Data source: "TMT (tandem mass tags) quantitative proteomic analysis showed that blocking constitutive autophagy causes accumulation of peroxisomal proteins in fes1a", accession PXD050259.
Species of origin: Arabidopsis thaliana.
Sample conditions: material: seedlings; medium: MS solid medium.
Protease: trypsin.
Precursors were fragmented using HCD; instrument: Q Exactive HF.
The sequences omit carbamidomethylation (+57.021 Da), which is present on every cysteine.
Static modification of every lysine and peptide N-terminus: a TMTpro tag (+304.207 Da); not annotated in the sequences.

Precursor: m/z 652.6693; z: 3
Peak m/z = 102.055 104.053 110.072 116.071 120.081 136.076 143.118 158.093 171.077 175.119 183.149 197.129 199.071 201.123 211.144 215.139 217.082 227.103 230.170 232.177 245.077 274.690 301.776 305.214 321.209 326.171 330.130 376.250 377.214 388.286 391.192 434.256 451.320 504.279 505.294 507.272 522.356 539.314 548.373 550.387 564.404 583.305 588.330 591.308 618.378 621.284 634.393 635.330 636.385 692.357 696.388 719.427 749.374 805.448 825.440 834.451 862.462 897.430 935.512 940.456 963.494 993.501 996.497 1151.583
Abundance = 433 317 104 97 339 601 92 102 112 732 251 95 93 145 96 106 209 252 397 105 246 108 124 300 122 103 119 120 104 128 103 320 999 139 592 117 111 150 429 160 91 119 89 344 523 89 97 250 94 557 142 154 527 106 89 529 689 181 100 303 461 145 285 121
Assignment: EALTDEMGLTSLTDR
Est. probability: 99%
Modifications: only the fixed ones
Calculated monoisotopic mass: 1954.9842 Da
Matched intensity: 43%
Cleavages seen: 13 of 14
Precursor neutral mass: 1954.986 Da
Ion assignments: 175.119 y1; 391.192 y3; 504.279 y4; 591.308 y5; 692.357 y6; 805.448 y7; 862.462 y8; 993.501 y9; 434.256 b1; 505.294 b2; 618.378 b3; 719.427 b4; 834.451 b5; 963.494 b6; 158.093 y1-17; 102.055 immonium E; 104.053 immonium M; 305.214 tag ion